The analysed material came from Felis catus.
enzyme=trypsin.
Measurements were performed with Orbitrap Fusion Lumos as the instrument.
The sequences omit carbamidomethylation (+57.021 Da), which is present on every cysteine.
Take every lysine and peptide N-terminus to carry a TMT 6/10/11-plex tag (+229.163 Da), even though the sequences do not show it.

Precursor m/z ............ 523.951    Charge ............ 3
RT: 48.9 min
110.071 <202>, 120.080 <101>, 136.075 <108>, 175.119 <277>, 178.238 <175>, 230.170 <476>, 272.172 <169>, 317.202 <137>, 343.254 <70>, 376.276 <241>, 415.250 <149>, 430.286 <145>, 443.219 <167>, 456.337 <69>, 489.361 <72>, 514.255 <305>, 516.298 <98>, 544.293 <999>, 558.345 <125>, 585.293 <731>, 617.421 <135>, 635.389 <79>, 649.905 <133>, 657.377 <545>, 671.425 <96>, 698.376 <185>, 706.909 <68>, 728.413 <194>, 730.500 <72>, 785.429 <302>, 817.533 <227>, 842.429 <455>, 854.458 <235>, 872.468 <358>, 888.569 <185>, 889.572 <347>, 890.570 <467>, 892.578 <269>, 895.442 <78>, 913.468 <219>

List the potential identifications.
* NAEIAGSIAAHMR (prob. 99%)

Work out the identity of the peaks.
Imm-H 110.071, y1+ 175.119, cleaved tag 230.170, b2+ 415.250, y3+ 443.219, y4+ 514.255, a3+ 516.298, b3+ 544.293, y5+ 585.293, b4+ 657.377, y6+ 698.376, b5+ 728.413, b6+ 785.429, y8+ 842.429, b7-H2O+ 854.458, b7+ 872.468, y9+ 913.468

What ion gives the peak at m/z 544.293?
The ion at m/z 544.293 is b3+, corresponding to the first 3 residues (NAE), charge 1+.

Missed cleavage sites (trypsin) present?
None present.

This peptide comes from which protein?
Thioredoxin domain-containing protein (SCO1, A0ABI8AB32), residues 287 to 299.

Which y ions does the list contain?
y1, y3, y4, y5, y6, y8 and y9.